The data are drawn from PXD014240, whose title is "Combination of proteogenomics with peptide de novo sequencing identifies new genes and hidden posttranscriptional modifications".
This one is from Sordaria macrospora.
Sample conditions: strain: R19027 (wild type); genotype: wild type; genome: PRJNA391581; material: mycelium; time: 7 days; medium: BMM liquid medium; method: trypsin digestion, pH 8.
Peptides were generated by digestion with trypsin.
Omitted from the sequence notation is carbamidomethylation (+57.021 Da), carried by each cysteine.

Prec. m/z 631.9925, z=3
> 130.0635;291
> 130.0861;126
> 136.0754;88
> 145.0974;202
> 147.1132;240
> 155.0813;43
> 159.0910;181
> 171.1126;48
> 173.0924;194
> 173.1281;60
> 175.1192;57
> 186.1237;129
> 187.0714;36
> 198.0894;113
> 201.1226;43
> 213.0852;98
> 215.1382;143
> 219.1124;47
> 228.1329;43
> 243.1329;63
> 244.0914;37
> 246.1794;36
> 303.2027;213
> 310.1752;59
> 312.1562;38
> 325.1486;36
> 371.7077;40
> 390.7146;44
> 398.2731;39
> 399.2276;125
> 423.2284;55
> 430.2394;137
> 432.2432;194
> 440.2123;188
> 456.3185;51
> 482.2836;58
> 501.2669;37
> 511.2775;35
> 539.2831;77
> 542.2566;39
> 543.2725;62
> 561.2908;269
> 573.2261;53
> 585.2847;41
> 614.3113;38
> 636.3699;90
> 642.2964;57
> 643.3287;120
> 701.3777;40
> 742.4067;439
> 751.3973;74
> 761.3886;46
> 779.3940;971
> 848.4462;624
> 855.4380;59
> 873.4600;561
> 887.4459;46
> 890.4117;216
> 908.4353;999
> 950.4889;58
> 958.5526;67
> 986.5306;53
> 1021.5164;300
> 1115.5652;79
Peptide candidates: {"VGKLTQDMLEFAEEGVK": "99%"}
PTMs: none
Formula: C83H136N20O28S
Bond coverage: 10 of 16
Measured neutral mass: 1892.956 Da
Peak annotations:
147.11,y1
246.18,y2
303.20,y3
432.24,y4
561.29,y5
779.39,y7
908.44,y8
1021.52,y9
398.27,b4
742.41,b7
371.71,b7++
873.46,b8
986.53,b9
1115.57,b10
130.09,y1-NH3
543.27,y5-H2O
614.31,y6-H2O
761.39,y7-H2O
890.41,y8-H2O
855.44,b8-H2O
186.12,internal GK
187.07,internal EG
215.14,internal LT
219.11,internal FA
243.13,internal LE
244.09,internal QD